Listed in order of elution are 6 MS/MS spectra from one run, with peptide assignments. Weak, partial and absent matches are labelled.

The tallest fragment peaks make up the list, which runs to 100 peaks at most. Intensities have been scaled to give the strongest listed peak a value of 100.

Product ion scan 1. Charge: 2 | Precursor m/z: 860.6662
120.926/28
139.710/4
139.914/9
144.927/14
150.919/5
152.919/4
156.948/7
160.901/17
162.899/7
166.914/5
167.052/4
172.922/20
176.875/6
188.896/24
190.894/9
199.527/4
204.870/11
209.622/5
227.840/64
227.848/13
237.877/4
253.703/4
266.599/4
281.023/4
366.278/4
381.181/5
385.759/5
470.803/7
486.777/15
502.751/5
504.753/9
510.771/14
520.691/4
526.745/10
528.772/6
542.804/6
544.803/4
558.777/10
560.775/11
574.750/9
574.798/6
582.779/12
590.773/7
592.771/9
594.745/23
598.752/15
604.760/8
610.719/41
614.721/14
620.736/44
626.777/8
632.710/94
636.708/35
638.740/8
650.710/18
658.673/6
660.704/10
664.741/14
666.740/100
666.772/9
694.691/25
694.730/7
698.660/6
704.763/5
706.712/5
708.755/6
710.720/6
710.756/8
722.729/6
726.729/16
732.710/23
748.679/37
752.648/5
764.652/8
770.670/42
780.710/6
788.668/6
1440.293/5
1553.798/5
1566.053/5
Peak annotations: -
Peptide call: none found

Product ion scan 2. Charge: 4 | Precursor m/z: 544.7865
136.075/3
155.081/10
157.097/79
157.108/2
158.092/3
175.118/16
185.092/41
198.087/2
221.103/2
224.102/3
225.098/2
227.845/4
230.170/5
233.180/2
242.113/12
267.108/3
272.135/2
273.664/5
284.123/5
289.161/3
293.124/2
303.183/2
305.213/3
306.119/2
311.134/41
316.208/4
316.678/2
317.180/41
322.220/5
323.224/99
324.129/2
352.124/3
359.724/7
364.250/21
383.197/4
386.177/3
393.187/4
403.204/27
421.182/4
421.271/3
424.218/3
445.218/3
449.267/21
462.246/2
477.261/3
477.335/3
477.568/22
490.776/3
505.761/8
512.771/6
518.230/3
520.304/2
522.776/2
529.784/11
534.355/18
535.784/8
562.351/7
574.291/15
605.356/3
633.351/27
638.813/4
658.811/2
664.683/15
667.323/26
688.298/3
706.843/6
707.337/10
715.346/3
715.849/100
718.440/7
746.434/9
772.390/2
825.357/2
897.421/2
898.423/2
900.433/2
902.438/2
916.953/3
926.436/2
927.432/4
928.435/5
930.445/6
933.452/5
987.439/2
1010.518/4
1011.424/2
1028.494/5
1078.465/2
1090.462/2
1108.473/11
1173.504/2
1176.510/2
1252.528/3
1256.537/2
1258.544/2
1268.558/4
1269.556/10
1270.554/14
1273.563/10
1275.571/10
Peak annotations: -
Peptide call: no confident match

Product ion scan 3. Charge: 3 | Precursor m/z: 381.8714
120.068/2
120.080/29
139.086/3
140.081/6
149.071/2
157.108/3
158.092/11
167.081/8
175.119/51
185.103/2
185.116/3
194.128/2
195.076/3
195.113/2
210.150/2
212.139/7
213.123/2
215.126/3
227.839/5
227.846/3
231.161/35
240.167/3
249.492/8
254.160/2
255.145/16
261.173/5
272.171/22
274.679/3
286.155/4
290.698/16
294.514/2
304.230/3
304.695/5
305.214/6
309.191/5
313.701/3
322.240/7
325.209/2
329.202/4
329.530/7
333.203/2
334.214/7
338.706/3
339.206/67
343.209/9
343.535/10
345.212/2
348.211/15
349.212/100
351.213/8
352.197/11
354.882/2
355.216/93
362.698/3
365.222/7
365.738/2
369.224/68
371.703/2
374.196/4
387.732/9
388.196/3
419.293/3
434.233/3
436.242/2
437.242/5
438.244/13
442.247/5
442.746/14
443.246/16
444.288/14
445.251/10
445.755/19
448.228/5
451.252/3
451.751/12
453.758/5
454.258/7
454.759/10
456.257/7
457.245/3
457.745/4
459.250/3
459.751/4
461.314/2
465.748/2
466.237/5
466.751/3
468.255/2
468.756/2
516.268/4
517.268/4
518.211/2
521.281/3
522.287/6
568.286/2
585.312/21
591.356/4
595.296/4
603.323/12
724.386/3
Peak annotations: -
Peptide call: not identified

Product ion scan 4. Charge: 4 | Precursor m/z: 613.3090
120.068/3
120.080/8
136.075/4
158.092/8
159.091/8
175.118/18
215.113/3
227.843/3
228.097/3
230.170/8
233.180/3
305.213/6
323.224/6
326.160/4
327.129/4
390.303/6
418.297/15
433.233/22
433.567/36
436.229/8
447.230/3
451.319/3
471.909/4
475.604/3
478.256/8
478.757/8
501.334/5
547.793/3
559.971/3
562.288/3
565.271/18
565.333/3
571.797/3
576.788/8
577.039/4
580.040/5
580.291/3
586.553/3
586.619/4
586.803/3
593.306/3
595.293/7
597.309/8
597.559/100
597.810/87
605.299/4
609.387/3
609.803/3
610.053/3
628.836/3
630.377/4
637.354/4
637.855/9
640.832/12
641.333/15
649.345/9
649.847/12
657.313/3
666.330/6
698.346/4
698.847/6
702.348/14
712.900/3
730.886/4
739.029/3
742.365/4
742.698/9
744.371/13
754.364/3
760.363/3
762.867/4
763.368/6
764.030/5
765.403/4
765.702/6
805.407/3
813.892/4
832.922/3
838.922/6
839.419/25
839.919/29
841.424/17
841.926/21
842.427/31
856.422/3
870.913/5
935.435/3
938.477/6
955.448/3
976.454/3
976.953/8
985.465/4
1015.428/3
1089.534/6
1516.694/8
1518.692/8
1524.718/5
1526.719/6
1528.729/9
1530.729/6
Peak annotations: 158.092 is y1-NH3, 159.091 is immonium W, 175.118 is y1, 215.113 is y4-H2O²⁺, 305.213 is tag ion, 390.303 is a1, 418.297 is b1, 433.233 is y11³⁺, 447.230 is y4, 478.256 is y9²⁺, 478.757 is y9²⁺ M+1, 501.334 is b2-CH4SO, 547.793 is y10-NH3²⁺, 565.333 is b2, 597.309 is precursor-CH4SO⁴⁺, 605.299 is y6, 630.377 is b3-CH4SO, 640.832 is y11-NH3²⁺, 641.333 is y11-NH3²⁺ M+1, 649.345 is y11²⁺, 649.847 is y11²⁺ M+1, 698.346 is y12-NH3²⁺, 698.847 is y12-NH3²⁺ M+1, 702.348 is y7, 762.867 is y13-NH3²⁺, 763.368 is y13-NH3²⁺ M+1, 841.424 is y8-NH3, 938.477 is y9-NH3, 1089.534 is b7-CH4SO, 1524.718 is y13-NH3
Peptide call: (tmtpro)-LM(ox)ENTEDWRPRPGTGQSR - high

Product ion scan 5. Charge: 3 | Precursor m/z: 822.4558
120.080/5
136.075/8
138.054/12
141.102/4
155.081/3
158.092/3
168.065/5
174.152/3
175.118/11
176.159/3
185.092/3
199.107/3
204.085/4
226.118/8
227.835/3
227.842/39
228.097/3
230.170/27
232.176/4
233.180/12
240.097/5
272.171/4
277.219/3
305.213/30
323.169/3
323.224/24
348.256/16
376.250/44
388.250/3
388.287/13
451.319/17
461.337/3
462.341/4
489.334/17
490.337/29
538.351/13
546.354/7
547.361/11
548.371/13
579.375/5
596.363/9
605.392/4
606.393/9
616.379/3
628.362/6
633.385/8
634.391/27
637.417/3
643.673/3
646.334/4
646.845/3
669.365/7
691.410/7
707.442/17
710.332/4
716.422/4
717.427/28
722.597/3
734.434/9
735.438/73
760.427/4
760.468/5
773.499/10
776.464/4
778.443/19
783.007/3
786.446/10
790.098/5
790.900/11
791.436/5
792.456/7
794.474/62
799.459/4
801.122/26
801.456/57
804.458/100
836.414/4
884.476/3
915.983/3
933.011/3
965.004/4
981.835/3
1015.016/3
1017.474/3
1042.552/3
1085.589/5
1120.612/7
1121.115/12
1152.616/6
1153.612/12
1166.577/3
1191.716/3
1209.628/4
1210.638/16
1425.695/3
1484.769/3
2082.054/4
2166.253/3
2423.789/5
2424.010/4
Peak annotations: 305.213 is tag ion, 451.319 is y1, 538.351 is y2, 628.362 is b5²⁺, 637.417 is y3, 646.334 is b3-CH4SO, 710.332 is b3, 791.436 is b9²⁺, 801.122 is precursor-CH4SO³⁺, 801.456 is precursor-CH4SO³⁺ M+1, 884.476 is y5, 1042.552 is y7, 1191.716 is b5-CH4SO, 1210.638 is y9
Peptide call: (tmtpro)-M(ox)EEIK(tmtpro)PASASC(cam)VSK(tmtpro) - moderate

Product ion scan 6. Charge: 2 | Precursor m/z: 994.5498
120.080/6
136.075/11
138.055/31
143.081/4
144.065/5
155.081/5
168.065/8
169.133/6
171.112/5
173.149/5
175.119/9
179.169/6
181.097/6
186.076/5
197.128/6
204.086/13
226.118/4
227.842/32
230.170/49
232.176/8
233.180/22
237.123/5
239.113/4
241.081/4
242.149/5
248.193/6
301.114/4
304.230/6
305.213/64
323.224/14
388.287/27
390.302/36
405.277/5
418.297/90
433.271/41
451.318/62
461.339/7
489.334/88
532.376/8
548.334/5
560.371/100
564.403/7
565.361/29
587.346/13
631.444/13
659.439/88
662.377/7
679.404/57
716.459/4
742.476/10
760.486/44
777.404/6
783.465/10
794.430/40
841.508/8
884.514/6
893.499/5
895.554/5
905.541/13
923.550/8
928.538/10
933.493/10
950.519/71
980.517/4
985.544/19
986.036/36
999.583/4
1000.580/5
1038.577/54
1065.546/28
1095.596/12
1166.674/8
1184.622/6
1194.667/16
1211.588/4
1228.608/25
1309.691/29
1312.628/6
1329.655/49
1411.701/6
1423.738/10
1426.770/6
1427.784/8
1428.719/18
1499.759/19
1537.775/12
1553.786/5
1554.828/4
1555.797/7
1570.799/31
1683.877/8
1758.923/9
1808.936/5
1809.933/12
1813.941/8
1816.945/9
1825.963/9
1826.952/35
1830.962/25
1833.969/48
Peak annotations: -
Peptide call: no reliable match

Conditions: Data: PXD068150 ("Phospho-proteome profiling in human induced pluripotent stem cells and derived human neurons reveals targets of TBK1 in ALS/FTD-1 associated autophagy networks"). Organism(s): Homo sapiens. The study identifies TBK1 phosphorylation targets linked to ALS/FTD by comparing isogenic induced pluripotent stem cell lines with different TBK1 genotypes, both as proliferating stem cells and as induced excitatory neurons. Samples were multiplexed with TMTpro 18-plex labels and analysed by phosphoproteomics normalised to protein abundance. Sample conditions: method: TMTpro 18-plex, Orbitrap HCD MS2. Proteolytic enzyme: trypsin. Tandem mass spectra were obtained by HCD.